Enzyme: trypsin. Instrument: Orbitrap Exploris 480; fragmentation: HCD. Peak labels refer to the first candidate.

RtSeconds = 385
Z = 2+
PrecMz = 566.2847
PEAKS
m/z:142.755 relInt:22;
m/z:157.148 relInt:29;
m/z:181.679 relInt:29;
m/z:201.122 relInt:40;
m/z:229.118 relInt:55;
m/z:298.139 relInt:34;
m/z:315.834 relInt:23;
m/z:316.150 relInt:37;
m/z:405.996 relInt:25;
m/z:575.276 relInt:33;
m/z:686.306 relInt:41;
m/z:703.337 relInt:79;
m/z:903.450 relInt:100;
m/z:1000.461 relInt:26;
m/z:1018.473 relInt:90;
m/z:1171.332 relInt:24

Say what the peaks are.
903.450 → y8
1018.473 → y9
703.337 → y6
229.118 → b2
686.306 → y6-17
201.122 → a2
316.150 → b3
298.139 → b3-18
575.276 → y5
1000.461 → y9-18

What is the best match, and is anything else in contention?
IDSIQNNEAK - 99%

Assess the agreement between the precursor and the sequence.
Compared with the calculated m/z (566.2857), the error amounts to -1.7 ppm.

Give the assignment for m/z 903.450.
Ion: y8. m/z: 903.450. Corresponds to the last 8 residues (SIQNNEAK), charge 1+.